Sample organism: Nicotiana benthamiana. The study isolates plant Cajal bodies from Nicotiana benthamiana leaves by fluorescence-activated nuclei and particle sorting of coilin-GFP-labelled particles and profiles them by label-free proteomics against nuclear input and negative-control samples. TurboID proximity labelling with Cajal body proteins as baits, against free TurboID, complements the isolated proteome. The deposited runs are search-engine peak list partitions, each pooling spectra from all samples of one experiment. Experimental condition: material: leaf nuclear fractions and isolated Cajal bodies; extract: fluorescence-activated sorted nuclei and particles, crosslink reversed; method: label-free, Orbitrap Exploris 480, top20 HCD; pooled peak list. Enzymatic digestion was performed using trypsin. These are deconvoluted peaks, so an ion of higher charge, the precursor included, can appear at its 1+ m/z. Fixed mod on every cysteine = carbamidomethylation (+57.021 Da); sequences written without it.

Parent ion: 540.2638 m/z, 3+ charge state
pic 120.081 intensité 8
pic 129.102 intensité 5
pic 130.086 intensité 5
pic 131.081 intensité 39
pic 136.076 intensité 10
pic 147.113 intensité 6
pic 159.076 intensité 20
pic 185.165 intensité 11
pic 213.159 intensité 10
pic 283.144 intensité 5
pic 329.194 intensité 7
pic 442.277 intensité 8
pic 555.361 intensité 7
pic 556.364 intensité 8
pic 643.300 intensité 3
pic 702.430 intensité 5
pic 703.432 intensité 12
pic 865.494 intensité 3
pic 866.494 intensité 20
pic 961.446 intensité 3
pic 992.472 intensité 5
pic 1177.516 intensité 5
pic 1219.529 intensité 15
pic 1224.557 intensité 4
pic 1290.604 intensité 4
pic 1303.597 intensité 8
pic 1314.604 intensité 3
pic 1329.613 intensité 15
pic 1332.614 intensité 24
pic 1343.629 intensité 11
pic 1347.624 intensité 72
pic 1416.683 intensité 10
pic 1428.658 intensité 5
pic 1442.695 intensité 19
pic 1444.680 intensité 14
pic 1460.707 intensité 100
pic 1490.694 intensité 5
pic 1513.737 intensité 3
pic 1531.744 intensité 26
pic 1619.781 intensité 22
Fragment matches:
  120.081 immonium F
  129.102 y1-H2O
  130.086 y1-NH3
  131.081 a2
  147.113 y1
  159.076 b2
  1177.516 y11
  1224.557 b13
  1290.604 y12
  1329.613 y13-H2O
  1347.624 y13
  1442.695 y14-H2O
  1460.707 y14
  1513.737 y15-H2O
  1531.744 y15
Assignment: SALGLSEGGPLFGFTK plus a calcium ion in place of two protons (+37.947 Da), site not determined
Estimated confidence: 0.90
Precursor neutral mass: 1617.770 Da